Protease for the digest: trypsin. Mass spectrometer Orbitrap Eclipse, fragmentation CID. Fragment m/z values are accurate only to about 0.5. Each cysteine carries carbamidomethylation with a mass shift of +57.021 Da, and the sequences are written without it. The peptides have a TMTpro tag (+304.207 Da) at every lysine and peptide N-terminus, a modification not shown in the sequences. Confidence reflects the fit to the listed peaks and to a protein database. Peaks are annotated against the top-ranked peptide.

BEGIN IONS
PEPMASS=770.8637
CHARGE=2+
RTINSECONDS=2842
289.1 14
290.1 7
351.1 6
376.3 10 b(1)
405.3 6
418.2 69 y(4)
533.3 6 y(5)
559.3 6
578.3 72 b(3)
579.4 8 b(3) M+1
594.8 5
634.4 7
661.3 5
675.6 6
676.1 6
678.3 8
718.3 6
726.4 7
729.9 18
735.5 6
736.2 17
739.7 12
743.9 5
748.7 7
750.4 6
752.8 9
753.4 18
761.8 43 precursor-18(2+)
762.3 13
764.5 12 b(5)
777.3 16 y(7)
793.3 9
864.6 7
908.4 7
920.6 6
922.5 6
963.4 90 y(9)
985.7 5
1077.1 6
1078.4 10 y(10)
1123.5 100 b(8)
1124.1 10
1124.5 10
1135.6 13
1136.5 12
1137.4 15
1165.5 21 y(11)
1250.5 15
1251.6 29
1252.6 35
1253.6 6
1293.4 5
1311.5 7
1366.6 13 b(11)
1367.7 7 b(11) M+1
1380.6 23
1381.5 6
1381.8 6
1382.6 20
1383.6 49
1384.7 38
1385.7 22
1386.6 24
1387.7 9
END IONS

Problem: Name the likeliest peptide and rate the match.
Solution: ASDGEPFDGGER
Probability: 99%

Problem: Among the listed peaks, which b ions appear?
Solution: b1, b3, b5, b8 and b11.